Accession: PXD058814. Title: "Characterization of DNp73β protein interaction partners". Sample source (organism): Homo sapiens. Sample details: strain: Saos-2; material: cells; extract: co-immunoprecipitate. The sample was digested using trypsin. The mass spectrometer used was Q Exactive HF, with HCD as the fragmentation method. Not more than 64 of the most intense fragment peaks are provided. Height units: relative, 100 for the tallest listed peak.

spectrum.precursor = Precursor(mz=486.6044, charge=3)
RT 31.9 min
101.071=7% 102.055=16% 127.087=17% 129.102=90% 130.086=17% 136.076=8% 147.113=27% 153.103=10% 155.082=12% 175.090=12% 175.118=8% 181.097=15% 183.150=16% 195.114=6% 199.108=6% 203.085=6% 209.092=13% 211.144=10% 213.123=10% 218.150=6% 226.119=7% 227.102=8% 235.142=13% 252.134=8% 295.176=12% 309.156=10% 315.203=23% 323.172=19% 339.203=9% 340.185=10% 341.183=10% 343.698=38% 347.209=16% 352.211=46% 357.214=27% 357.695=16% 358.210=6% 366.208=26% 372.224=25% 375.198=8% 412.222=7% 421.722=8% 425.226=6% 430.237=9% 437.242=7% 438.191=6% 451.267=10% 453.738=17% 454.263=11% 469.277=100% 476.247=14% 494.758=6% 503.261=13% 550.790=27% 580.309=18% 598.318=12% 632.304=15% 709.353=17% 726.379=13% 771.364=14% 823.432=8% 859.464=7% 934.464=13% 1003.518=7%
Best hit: ITEQIKIEQEAR
Assignment confidence: fair
Peak annotations: 175.118 y1 | 375.198 y3 | 503.261 y4 | 252.134 y4++ | 632.304 y5 | 437.242 y7++ | 357.214 b6++ | 469.277 b8-H2O++ | 598.318 b10-NH3++ | 101.071 imm(Q) | 102.055 imm(E)